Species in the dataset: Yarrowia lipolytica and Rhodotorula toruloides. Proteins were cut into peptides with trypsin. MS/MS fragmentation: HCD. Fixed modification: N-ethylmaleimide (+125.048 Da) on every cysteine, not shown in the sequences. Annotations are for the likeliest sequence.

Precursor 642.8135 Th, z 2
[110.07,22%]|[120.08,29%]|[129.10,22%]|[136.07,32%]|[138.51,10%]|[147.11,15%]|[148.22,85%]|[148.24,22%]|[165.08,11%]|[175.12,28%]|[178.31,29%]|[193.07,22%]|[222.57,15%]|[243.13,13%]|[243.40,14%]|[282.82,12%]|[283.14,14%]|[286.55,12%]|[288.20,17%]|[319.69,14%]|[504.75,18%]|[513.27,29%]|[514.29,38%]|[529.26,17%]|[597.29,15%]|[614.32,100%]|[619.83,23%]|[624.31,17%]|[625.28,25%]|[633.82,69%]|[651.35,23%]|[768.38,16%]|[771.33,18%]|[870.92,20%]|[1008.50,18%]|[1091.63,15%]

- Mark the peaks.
  175.12 (y1) | 288.20 (y2) | 514.29 (y4) | 651.35 (y5) | 1008.50 (y8) | 504.75 (y8²⁺) | 110.07 (imm H) | 120.08 (imm F)

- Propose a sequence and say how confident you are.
  FEDEIHPELR
Reliability: 0.98

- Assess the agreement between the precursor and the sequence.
  The theoretical value, m/z 642.8146, yields a relative error of -1.7 ppm.

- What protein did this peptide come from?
  Peptidyl-prolyl cis-trans isomerase (FGENESH: predicted gene_7.382, A0A0K3CLQ2, Rhodotorula toruloides), residues 73 to 82.

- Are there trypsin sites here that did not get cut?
  Missed sites: 0.